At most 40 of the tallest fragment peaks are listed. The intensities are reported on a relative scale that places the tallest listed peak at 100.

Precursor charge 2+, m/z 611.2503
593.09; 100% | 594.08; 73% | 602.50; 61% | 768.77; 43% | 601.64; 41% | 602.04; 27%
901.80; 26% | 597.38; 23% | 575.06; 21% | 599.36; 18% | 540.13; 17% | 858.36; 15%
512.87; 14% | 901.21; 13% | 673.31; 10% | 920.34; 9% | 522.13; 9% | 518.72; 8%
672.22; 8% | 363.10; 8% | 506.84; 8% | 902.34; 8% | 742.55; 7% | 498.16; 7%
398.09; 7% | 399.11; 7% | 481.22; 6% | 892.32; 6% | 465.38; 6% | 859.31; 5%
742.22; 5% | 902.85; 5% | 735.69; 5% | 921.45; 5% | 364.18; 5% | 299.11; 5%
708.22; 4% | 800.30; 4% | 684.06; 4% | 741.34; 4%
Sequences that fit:
- M(ox)STEYSADSSK, probability 0.85
Mods: oxidation on M1 | Monoisotopic mass: 1220.4867 Da | Mass error: -0.5 ppm | Bond coverage: 1 of 10 | Protein's organism: Saccharomyces cerevisiae | Order taken from the database: M1-D8, S9-K11
Fragment annotation:
593.09; 100% [?] | 594.08; 73% [?] | 602.50; 61% [precursor-H2O²⁺] | 768.77; 43% [?] | 601.64; 41% [?] | 602.04; 27% [?]
901.80; 26% [?] | 597.38; 23% [?] | 575.06; 21% [?] | 599.36; 18% [?] | 540.13; 17% [?] | 858.36; 15% [?]
512.87; 14% [?] | 901.21; 13% [b8] | 673.31; 10% [?] | 920.34; 9% [?] | 522.13; 9% [?] | 518.72; 8% [?]
672.22; 8% [?] | 363.10; 8% [?] | 506.84; 8% [?] | 902.34; 8% [?] | 742.55; 7% [?] | 498.16; 7% [?]
398.09; 7% [?] | 399.11; 7% [?] | 481.22; 6% [?] | 892.32; 6% [?] | 465.38; 6% [?] | 859.31; 5% [?]
742.22; 5% [?] | 902.85; 5% [?] | 735.69; 5% [?] | 921.45; 5% [?] | 364.18; 5% [?] | 299.11; 5% [?]
708.22; 4% [?] | 800.30; 4% [?] | 684.06; 4% [?] | 741.34; 4% [?]

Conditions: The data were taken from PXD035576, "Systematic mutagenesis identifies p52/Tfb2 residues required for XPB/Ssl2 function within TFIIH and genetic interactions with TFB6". Species of origin: Saccharomyces cerevisiae. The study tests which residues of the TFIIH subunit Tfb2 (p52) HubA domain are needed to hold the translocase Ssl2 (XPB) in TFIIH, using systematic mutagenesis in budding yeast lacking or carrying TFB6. Experimental condition: material: Rad3-protein A immunoprecipitate (TFIIH) from whole-cell extract; medium: CSM minus leucine; extract: IgG pull-down, TEV elution, trypsin digest. Proteolysis was carried out with trypsin. MS/MS acquired on Orbitrap Eclipse. MS2 resolution: low (0.5 m/z tolerance).